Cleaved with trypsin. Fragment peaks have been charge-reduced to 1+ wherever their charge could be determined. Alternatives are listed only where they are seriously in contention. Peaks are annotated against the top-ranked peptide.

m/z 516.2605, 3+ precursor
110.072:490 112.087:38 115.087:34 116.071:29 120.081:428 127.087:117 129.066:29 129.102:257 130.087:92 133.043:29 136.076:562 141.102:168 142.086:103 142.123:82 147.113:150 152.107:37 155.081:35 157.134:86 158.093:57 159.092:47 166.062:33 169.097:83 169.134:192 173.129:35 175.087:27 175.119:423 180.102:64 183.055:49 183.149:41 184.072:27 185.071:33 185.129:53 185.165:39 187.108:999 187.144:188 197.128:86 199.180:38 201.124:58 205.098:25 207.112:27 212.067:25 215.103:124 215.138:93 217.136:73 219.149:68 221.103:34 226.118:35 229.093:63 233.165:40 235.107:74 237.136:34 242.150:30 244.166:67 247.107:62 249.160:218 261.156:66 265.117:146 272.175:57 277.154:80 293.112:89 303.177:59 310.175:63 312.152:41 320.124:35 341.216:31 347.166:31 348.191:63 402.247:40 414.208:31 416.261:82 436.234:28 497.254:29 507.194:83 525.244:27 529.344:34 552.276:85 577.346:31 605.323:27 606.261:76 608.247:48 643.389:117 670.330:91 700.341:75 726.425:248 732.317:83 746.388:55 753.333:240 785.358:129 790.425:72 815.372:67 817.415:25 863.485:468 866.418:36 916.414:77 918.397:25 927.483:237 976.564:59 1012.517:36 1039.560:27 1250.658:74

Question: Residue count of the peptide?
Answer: Its length is 12 residues.

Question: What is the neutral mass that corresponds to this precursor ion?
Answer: The neutral mass is 1545.760 Da, from (m/z − 1.00728) × 3.

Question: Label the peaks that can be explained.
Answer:
* 110.072 = H immonium
* 112.087 = R-NH3 immonium
* 136.076 = Y immonium
* 158.093 = y1-NH3
* 175.119 = y1
* 187.108 = a2
* 215.103 = b2
* 303.177 = y2
* 341.216 = NLI internal
* 416.261 = y3
* 529.344 = y4
* 643.389 = y5
* 726.425 = y6-CH4SO
* 790.425 = y6
* 863.485 = y7-CH4SO
* 927.483 = y7
* 976.564 = y8-CH4SO

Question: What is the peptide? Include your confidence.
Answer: DVEYIHM(ox)NLIQR (near certain)